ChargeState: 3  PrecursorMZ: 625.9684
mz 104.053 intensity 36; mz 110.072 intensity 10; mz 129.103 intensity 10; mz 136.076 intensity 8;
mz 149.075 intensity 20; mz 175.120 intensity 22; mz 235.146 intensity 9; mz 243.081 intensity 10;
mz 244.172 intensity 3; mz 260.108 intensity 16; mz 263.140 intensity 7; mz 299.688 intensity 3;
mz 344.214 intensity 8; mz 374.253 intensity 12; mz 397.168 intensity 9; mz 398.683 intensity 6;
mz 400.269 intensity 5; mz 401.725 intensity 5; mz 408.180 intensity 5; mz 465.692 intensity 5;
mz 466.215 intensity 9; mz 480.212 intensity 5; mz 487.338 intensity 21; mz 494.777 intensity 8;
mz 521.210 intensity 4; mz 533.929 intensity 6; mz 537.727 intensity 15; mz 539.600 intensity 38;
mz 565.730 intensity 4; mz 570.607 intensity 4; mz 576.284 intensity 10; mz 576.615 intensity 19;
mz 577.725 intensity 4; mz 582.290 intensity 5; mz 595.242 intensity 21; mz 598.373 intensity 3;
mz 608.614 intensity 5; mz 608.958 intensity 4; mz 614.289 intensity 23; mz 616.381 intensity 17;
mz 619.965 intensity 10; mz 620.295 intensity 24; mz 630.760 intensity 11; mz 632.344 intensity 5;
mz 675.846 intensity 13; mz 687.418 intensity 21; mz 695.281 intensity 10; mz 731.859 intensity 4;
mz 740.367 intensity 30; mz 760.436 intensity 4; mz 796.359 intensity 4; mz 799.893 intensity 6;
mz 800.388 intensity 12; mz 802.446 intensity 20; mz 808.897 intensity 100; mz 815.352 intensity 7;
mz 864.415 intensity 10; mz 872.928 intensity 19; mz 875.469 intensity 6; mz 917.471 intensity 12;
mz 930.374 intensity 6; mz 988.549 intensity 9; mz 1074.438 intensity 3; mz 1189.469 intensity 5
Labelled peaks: [(175.12, "y1+ +R"), (374.25, "y3+ +AK"), (487.34, "y4+ +L"), (244.17, "y4++"), (616.38, "y5+ +E"), (687.42, "y6+ +A"), (344.21, "y6++"), (802.45, "y7+ +D"), (401.73, "y7++"), (917.47, "y8+ +D"), (675.85, "y11++ +RNY"), (740.37, "y12++ +E"), (808.90, "y13++ +H"), (539.60, "y13+++"), (872.93, "y14++ +Q"), (582.29, "y14+++"), (260.11, "b2+ +MQ"), (397.17, "b3+ +H"), (796.36, "b6+ +ERN"), (398.68, "b6++"), (480.21, "b7++ +Y"), (1074.44, "b8+ +D"), (537.73, "b8++"), (1189.47, "b9+ +D"), (595.24, "b9++"), (630.76, "b10++ +A"), (695.28, "b11++ +E"), (598.37, "y5-H2O+"), (299.69, "y5-H2O++"), (731.86, "y12-NH3++"), (799.89, "y13-H2O++"), (800.39, "y13-NH3++"), (864.42, "y14-NH3++"), (243.08, "b2-NH3+"), (619.97, "parent-H2O+++"), (620.30, "parent-NH3+++"), (104.05, "immonium M"), (110.07, "immonium H"), (136.08, "immonium Y")]
Peptide candidates:
1. MQHERNYDDAELAKR, secure
PTMs: none; Calculated mass: 1874.8693 Da; Error: +7.5 ppm; Matched intensity: 75%; Cleavages seen: 12 of 14; Precursor neutral mass: 1874.883 Da; Order taken from the database: R5-N6, A13-K14

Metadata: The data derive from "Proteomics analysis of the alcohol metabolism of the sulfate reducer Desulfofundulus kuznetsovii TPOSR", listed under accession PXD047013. The biological material was derived from Desulfofundulus sp. TPOSR. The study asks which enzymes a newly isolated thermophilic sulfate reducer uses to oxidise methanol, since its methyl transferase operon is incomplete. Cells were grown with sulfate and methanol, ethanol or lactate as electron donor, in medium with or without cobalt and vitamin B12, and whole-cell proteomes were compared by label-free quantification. The digestion used trypsin. Instrument: Orbitrap Exploris 480, HCD.